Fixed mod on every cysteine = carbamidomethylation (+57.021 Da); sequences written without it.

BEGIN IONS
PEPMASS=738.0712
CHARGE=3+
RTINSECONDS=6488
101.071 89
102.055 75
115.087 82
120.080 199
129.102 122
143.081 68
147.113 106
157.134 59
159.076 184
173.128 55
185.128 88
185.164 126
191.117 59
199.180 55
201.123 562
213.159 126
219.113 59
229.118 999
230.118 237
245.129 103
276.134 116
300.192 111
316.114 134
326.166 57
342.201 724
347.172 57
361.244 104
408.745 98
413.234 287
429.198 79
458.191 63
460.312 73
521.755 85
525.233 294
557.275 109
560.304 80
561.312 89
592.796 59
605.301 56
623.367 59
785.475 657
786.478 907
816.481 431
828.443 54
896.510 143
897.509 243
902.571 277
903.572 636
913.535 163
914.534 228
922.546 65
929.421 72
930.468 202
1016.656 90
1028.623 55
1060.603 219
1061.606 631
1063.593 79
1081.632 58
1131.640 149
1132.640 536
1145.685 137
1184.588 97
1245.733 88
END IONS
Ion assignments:
| m/z | ion |
|---|---|
| 102.055 | imm E |
| 129.102 | y(1)-H2O |
| 147.113 | y(1) |
| 185.164 | a(2) |
| 213.159 | b(2) |
| 300.192 | a(3) |
| 408.745 | y(8)²⁺ |
| 816.481 | y(8) |
| 929.421 | b(9) |
| 1028.623 | y(10) |
| 1184.588 | b(12) |
Peptide candidates:
1) VIDGATNEELAALVPTIAISSK | 60%
Likely also present: DLLAFQPDIVTIK, charge 2, m/z 736.92; its peaks: b(2) 229.118, b(3) 342.201, y(3) 361.244, y(4) 460.312, b(5) 560.304, y(7) 785.475, y(8) 913.535, y(9) 1060.603, y(10) 1131.640

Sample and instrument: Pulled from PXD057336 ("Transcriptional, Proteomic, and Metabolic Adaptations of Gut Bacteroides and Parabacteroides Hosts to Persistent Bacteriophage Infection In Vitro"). Peptides were produced with trypsin as the protease. Acquisition: HCD on Orbitrap Exploris 480.